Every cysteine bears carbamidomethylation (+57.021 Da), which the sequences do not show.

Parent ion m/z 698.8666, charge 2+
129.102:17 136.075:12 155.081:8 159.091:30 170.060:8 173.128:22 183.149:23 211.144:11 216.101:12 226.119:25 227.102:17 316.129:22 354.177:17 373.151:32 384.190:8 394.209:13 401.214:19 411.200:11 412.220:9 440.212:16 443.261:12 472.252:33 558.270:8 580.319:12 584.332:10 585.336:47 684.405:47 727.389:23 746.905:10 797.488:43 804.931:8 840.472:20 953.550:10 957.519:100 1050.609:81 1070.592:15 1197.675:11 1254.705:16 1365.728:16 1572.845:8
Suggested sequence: GDGPICLVLAPT[Formyl]R
ID confidence: fairly confident
Mass error: +0.4 ppm
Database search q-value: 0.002
Order not fixed by the main ion series: G1-G3, P4-I5, P11-R13
Peak assignments:
mz,ion
384.190,y3-17
401.214,y3
412.220,a5
440.212,b5
472.252,y4
584.332,y10^2
585.336,y5
684.405,y6
797.488,y7
957.519,y8

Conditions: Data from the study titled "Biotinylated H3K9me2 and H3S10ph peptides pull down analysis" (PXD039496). Taxon: Mus musculus. The sample: strain: EGFP-SSC cell line; material: spermatogonial stem cell lysate; treatment: H3K9me2 peptide bait; time: 48 h differentiation co-culture; extract: biotin-streptavidin peptide pull-down, on-bead digest. Proteins were cut into peptides with trypsin. Instrument | Orbitrap Fusion Lumos. Fragment m/z values are singly charged equivalents where a charge could be assigned, and as recorded otherwise.